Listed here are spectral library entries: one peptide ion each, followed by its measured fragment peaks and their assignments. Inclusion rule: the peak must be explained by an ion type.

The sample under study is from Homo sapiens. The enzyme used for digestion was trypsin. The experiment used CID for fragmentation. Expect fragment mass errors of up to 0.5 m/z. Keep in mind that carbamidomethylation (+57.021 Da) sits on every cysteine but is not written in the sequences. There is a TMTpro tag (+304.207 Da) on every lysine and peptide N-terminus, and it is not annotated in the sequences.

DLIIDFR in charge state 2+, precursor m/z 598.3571
(305.29, 4) y2-17
(322.26, 75) y2
(420.39, 9) b1
(533.42, 10) b2
(534.37, 4) b2 isotope
(589.50, 11) precursor-18^2
(663.37, 3) y5
(776.52, 11) y6
(874.59, 100) b5
(875.49, 16) b5 isotope
Assignment confidence: 85%

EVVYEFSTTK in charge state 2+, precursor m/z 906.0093
(434.27, 39) b1
(451.45, 70) y1
(533.45, 57) b2
(552.54, 34) y2
(632.51, 100) b3
(740.59, 66) y4
(795.73, 45) b4
(887.72, 80) y5
(924.73, 57) b5
(1016.82, 46) y6
(1071.84, 48) b6
(1179.91, 100) y7
(1278.94, 42) y8
(1280.12, 35) y8 isotope
Assignment confidence: 99%

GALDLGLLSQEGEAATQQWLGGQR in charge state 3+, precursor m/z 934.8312
(417.25, 39) y4
(418.26, 8) y4 isotope
(530.34, 29) y5
(531.35, 11) y5 isotope
(661.48, 12) b4
(701.63, 29) y13^2 or b11^2
(716.45, 27) y6
(717.41, 13) y6 isotope
(774.56, 15) b5
(830.27, 22) b14^2 or y15^2
(844.53, 32) y7
(845.55, 18) y7 isotope
(865.73, 21) b15^2
(907.23, 32) b16-18^2
(916.24, 14) b16^2
(944.64, 15) b7
(945.63, 8) b7 isotope
(972.50, 18) y8
(973.46, 9) y8 isotope
(1044.40, 34) b18^2
(1057.75, 45) b8
(1058.73, 22) b8 isotope
(1073.61, 25) y9
(1074.67, 16) y9 isotope
(1137.46, 100) b19^2
(1144.74, 28) b9
(1145.75, 16) b9 isotope
(1193.67, 17) b20^2
(1215.71, 10) y11
(1222.49, 14) b21^2
(1401.90, 12) b11
(1402.85, 8) b11 isotope
Assignment confidence: 99%

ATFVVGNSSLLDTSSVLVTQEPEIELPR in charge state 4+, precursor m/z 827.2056
(385.26, 21) y3
(514.37, 24) y4
(624.48, 19) b3
(627.63, 25) y5
(723.52, 57) b4
(724.44, 18) b4 isotope
(840.13, 23) b14-18^2 or y15-18^2
(853.56, 100) y7
(854.60, 42) y7 isotope
(899.77, 18) y16^2
(957.25, 33) y17^2
(982.56, 38) y8
(983.59, 20) y8 isotope
(1013.84, 60) y18^2
(1039.07, 48) b18-18^2
(1048.38, 55) b18^2
(1070.40, 20) y19^2
(1114.00, 29) y20^2
(1211.79, 19) y10
(1227.45, 39) b21^2
Assignment confidence: 99%